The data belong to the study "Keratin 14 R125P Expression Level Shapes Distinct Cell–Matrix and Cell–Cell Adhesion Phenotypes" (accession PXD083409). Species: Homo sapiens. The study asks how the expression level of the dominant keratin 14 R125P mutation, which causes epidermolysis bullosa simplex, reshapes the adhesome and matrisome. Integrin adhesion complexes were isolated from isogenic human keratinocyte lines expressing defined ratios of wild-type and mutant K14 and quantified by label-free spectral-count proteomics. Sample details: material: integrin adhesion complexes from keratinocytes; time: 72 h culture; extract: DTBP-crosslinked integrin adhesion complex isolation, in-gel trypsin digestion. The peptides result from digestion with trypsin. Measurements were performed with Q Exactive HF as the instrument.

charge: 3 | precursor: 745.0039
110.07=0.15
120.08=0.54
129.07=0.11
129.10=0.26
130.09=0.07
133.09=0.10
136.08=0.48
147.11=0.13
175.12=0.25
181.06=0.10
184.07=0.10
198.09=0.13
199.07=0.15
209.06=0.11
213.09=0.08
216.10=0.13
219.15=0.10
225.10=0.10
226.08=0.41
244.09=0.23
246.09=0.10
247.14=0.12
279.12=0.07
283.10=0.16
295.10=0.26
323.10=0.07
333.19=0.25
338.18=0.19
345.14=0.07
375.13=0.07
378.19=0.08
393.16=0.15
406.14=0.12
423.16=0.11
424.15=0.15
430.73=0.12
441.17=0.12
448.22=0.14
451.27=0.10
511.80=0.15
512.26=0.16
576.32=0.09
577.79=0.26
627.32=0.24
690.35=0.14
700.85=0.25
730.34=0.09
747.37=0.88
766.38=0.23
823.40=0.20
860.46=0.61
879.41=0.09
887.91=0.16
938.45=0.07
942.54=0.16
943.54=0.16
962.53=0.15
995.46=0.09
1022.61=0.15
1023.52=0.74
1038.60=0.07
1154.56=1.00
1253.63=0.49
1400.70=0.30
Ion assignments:
y_1 +R: 175.12
y_3 +AS: 333.19
y_4 +D: 448.22
y_6 +NK: 690.35
y_7 +G: 747.37
y_8 +L: 860.46
y_8 2+: 430.73
y_9 +Y: 1023.52
y_9 2+: 512.26
y_10 +M: 1154.56
y_10 2+: 577.79
y_11 +V: 1253.63
y_11 2+: 627.32
y_12 +F: 1400.70
y_12 2+: 700.85
y_13 2+ +M: 766.38
y_14 2+ +N: 823.40
y_15 2+ +E: 887.91
y_16 2+ +T: 938.45
y_18 2+ +GG: 995.46
b_2 +EN: 244.09
y_15-NH3 2+: 879.41
b_2-H2O: 226.08
b_3-H2O: 283.10
b_5-H2O: 441.17
a_2: 216.10
FV-CO internal: 219.15
NM internal: 246.09
FV internal: 247.14
MF internal: 279.12
TEN internal: 345.14
ENM internal: 375.13
NMF internal: 393.16
immonium F: 120.08
immonium Y: 136.08
Interpretation: ENGGTENMFVMYLGNKDASR
Chance of being right: 99%
Not ruled out: none
Modified residues: none
Molecular formula: C93H145N27O33S2
Theoretical neutral mass: 2231.9940 Da
Share of listed intensity explained: 72%
Backbone bonds with an ion: 15 of 19
Protein match: Laminin subunit alpha-3 (LAMA3, Q16787)
Residues: 2427-2446
Organism: Homo sapiens
Order not fixed by the main ion series: E1-N2, N15-K16, A18-S19